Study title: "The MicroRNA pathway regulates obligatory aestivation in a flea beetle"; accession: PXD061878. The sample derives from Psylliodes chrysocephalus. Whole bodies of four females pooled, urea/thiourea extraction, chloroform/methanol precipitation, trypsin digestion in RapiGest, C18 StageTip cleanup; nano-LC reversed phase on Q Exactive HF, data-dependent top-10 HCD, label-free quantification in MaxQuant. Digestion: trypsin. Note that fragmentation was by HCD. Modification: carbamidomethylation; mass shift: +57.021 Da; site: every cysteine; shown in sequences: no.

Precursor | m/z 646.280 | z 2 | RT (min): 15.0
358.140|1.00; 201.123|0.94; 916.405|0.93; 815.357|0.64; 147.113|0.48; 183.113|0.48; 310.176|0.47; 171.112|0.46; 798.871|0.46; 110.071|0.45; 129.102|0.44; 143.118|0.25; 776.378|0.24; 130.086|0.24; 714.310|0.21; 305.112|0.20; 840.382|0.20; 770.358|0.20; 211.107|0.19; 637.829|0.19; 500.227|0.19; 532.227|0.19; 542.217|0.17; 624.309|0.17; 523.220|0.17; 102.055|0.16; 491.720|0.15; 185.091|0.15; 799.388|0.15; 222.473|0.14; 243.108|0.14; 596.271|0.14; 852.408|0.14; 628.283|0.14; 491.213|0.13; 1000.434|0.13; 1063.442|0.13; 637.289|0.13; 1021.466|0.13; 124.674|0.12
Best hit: EVM(ox)TTM(ox)EQYK, confident
Monoisotopic mass: 1290.5472 Da | Bonds covered: 6 of 9 | Protein: Uncharacterized protein (PSYICH_LOCUS2983, A0A9P0CMK9) | Precursor neutral mass: 1290.545 Da
Peak assignments:
358.140|1.00 "b3-H2O"; 201.123|0.94 "a2"; 916.405|0.93 "y7"; 815.357|0.64 "y6"; 147.113|0.48 "y1"; 183.113|0.48 "?"; 310.176|0.47 "y2"; 171.112|0.46 "?"; 798.871|0.46 "?"; 110.071|0.45 "?"; 129.102|0.44 "y1-H2O"; 143.118|0.25 "?"; 776.378|0.24 "?"; 130.086|0.24 "y1-NH3"; 714.310|0.21 "y5"; 305.112|0.20 "?"; 840.382|0.20 "?"; 770.358|0.20 "?"; 211.107|0.19 "b2-H2O"; 637.829|0.19 "?"; 500.227|0.19 "y8-CH4SO^2+"; 532.227|0.19 "y8^2+"; 542.217|0.17 "?"; 624.309|0.17 "?"; 523.220|0.17 "y8-H2O^2+"; 102.055|0.16 "a1"; 491.720|0.15 "?"; 185.091|0.15 "?"; 799.388|0.15 "?"; 222.473|0.14 "?"; 243.108|0.14 "?"; 596.271|0.14 "?"; 852.408|0.14 "y7-CH4SO"; 628.283|0.14 "?"; 491.213|0.13 "?"; 1000.434|0.13 "?"; 1063.442|0.13 "y8"; 637.289|0.13 "?"; 1021.466|0.13 "?"; 124.674|0.12 "?"